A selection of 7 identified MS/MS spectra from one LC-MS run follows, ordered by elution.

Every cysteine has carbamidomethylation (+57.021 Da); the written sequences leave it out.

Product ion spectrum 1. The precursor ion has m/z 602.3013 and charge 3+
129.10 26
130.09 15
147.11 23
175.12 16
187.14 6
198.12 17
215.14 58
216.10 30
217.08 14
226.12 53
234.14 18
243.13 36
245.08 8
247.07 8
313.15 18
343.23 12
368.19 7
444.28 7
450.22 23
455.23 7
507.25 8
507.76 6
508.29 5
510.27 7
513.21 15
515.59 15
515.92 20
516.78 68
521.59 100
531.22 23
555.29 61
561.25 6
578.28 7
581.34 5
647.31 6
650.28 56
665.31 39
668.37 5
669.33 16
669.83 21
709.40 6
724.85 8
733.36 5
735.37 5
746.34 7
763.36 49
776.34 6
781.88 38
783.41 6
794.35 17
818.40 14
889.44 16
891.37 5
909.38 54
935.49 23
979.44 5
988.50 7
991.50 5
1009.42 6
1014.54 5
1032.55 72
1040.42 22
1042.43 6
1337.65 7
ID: IEPQSSMPPEQHTPVK
Conf.: 0.99
Mods: none
Formula: C78H125N21O26S
Intensity explained: 44%
Cleavages seen: 10 of 15
Species: Nezara viridula
Neutral mass: 1803.882 Da
Interpreted peaks: 147.11 y1, 343.23 y3, 444.28 y4, 581.34 y5, 709.40 y6, 935.49 y8, 1032.55 y9, 516.78 y9++, 1337.65 y12, 669.33 y12++, 733.36 y13++, 781.88 y14++, 521.59 y14+++, 243.13 b2, 129.10 y1-H2O, 130.09 y1-NH3, 1014.54 y9-H2O, 724.85 y13-NH3++, 215.14 a2, 313.15 int PQS, 531.22 int PQSSM

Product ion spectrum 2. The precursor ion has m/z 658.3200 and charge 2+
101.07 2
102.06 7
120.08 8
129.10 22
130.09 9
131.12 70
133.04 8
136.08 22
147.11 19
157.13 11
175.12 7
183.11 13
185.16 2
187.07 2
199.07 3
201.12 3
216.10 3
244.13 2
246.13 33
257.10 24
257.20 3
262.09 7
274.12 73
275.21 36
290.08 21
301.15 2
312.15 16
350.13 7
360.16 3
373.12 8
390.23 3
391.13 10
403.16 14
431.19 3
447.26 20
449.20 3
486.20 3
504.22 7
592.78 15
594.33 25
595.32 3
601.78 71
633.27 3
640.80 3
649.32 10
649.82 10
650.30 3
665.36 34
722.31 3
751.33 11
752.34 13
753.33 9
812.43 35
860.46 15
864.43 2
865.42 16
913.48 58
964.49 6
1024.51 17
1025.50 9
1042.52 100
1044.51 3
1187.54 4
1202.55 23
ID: LCETFAFGDKK
Conf.: 0.99
Mods: only the fixed ones
Formula: C59H90N14O18S
Intensity explained: 71%
Cleavages seen: 10 of 10
Species: Nezara viridula
Neutral mass: 1314.625 Da
Interpreted peaks: 147.11 y1, 275.21 y2, 390.23 y3, 447.26 y4, 594.33 y5, 665.36 y6, 812.43 y7, 913.48 y8, 1042.52 y9, 1202.55 y10, 601.78 y10++, 274.12 b2, 403.16 b3, 129.10 y1-H2O, 130.09 y1-NH3, 257.20 y2-H2O, 1024.51 y9-H2O, 1025.50 y9-NH3, 592.78 y10-H2O++, 486.20 b4-H2O, 633.27 b5-H2O, 246.13 a2, 649.32 precursor-H2O++, 244.13 int DK, 262.09 int CE-CO, 290.08 int CE, 301.15 int GDK, 373.12 int CET-H2O, 391.13 int CET, 449.20 int ETFA, 102.06 E immonium, 120.08 F immonium, 133.04 C(cam) immonium, 649.82 precursor-H2O++ isotope

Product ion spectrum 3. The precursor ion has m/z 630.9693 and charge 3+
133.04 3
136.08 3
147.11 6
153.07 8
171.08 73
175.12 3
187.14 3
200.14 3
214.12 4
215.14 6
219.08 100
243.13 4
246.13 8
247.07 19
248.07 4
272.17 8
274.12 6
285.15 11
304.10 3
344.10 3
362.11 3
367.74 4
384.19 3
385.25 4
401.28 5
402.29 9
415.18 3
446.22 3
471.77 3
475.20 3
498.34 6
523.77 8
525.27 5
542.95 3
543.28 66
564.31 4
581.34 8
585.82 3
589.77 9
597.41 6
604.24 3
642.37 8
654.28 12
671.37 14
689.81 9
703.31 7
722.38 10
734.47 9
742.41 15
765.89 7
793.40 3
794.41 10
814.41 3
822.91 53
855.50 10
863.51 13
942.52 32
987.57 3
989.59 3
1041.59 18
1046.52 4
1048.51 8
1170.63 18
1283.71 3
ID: DMGGSCIEVSLAKPPSDK
Conf.: 0.99
Mods: only the fixed ones
Formula: C78H131N21O29S2
Intensity explained: 62%
Cleavages seen: 14 of 17
Species: Nezara viridula
Neutral mass: 1889.886 Da
Interpreted peaks: 147.11 y1, 446.22 y4, 543.28 y5, 671.37 y6, 742.41 y7, 855.50 y8, 942.52 y9, 471.77 y9++, 1041.59 y10, 1170.63 y11, 585.82 y11++, 1283.71 y12, 642.37 y12++, 722.38 y13++, 765.89 y14++, 794.41 y15++, 822.91 y16++, 247.07 b2, 304.10 b3, 525.27 y5-H2O, 219.08 a2, 200.14 int AK, 215.14 int IE-CO, 243.13 int IE, 246.13 int CI-CO, 248.07 int SC, 274.12 int CI, 362.11 int GGSC, 133.04 C(cam) immonium

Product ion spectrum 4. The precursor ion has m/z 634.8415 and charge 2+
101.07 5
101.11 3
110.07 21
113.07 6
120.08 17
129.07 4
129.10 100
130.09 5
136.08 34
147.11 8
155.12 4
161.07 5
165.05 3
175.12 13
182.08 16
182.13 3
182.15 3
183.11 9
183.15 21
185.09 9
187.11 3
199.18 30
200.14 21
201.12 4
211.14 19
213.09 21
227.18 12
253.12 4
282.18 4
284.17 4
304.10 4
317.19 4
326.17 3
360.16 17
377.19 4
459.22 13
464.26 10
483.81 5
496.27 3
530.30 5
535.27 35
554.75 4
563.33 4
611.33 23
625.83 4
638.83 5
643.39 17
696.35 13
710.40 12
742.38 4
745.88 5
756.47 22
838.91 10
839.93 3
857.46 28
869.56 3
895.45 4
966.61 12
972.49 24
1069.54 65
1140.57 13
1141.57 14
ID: KAPDFVFFAAR
Conf.: 0.99
Mods: none
Formula: C62H89N15O14
Intensity explained: 38%
Cleavages seen: 8 of 10
Species: Nezara viridula
Neutral mass: 1267.668 Da
Interpreted peaks: 175.12 y1, 317.19 y3, 464.26 y4, 611.33 y5, 710.40 y6, 857.46 y7, 972.49 y8, 1069.54 y9, 535.27 y9++, 200.14 b2, 182.13 b2-H2O, 183.11 b2-NH3, 101.11 a1, 625.83 precursor-H2O++, 360.16 int PDF, 459.22 int PDFV, 120.08 F immonium

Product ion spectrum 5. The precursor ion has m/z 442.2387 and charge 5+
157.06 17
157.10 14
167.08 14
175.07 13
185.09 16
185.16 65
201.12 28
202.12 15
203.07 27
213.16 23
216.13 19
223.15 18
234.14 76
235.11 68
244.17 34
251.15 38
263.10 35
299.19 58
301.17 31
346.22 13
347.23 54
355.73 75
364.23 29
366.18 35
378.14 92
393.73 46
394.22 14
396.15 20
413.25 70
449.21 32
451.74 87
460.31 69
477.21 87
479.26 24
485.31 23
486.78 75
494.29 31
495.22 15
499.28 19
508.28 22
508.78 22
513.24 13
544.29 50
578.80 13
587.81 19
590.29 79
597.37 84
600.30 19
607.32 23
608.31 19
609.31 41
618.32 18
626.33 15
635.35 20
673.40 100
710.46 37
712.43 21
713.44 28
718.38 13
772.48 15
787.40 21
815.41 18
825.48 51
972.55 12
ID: EEHVLKPSLSDFDIHILSK
Conf.: 0.99
Mods: none
Formula: C100H159N25O31
Intensity explained: 77%
Cleavages seen: 12 of 18
Species: Nezara viridula
Neutral mass: 2206.157 Da
Interpreted peaks: 234.14 y2, 347.23 y3, 460.31 y4, 597.37 y5, 299.19 y5++, 710.46 y6, 355.73 y6++, 825.48 y7, 413.25 y7++, 972.55 y8, 486.78 y8++, 544.29 y9++, 587.81 y10++, 396.15 b3, 495.22 b4, 608.31 b5, 618.32 b11++, 216.13 y2-H2O, 578.80 y10-H2O++, 635.35 y11-H2O++, 378.14 b3-H2O, 477.21 b4-H2O, 590.29 b5-H2O, 718.38 b6-H2O, 451.74 b8-H2O++, 508.28 b9-H2O++, 609.31 b11-H2O++, 157.10 int PS-CO, 167.08 int PS-H2O, 175.07 int SD-CO, 185.09 int PS, 185.16 int VL-CO, 201.12 int SL, 203.07 int SD, 213.16 int VL, 223.15 int IH-CO, 235.11 int DF-CO, 251.15 int IH, 263.10 int DF, 364.23 int IHI, 366.18 int EHV, 479.26 int EHVL, 513.24 int FDIH, 508.78 b9-H2O++ isotope

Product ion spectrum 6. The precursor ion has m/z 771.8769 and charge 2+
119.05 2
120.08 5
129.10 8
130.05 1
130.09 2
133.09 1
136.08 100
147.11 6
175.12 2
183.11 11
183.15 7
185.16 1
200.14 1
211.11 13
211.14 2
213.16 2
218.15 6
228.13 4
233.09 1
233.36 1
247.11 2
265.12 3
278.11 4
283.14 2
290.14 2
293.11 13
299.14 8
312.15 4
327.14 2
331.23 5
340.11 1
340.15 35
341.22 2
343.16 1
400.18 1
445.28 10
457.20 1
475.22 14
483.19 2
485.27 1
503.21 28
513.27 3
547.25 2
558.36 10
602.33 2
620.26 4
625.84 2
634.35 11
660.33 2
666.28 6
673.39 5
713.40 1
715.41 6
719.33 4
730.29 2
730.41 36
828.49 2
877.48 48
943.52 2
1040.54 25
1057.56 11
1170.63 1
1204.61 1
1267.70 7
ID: (pyro)-QVEYYFGDINLAK
Conf.: 0.99
Mods: cyclisation to pyroglutamate on the N-terminus
Formula: C73H103N15O22
Intensity explained: 81%
Cleavages seen: 11 of 12
Species: Nezara viridula
Neutral mass: 1541.739 Da
Interpreted peaks: 147.11 y1, 218.15 y2, 331.23 y3, 445.28 y4, 558.36 y5, 673.39 y6, 730.41 y7, 877.48 y8, 1040.54 y9, 211.11 b2, 340.15 b3, 503.21 b4, 666.28 b5, 129.10 y1-H2O, 130.09 y1-NH3, 200.14 y2-H2O, 183.11 a2, 312.15 a3, 475.22 a4, 228.13 int IN, 265.12 int EY-CO, 293.11 int EY, 299.14 int YY-CO, 327.14 int YY, 341.22 int INL, 343.16 int DIN, 400.18 int GDIN, 483.19 int YFGD, 120.08 F immonium, 136.08 Y immonium

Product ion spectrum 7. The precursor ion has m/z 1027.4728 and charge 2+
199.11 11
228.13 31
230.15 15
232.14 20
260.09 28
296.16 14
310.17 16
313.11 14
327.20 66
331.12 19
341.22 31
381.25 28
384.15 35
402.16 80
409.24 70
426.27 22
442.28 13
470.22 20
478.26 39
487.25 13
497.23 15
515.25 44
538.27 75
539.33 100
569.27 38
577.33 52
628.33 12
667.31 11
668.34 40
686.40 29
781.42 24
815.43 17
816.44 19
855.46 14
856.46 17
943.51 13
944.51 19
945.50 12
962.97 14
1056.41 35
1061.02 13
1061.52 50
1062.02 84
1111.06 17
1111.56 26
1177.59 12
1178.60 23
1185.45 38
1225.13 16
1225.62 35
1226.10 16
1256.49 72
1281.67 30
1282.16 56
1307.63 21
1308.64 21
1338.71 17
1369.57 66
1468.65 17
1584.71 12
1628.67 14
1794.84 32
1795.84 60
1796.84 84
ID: QALLCVLAENCDEPMYK
Conf.: 0.99
Mods: only the fixed ones
Formula: C87H140N22O29S3
Intensity explained: 27%
Cleavages seen: 9 of 16
Species: Nezara viridula
Neutral mass: 2052.931 Da
Interpreted peaks: 310.17 y2, 538.27 y4, 667.31 y5, 1056.41 y8, 1185.45 y9, 1256.49 y10, 1369.57 y11, 1468.65 y12, 1628.67 y13, 426.27 b4, 296.16 b3-NH3, 409.24 b4-NH3, 569.27 b5-NH3, 668.34 b6-NH3, 781.42 b7-NH3

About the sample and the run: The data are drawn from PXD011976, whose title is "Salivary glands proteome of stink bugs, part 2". Sample source (organism): Nezara viridula. The sample: material: salivary glands; sex and stage: mature female; extract: soluble protein extract, trypsin digest. Digestion protease: trypsin. The mass spectrometer used for acquisition was Q Exactive Plus.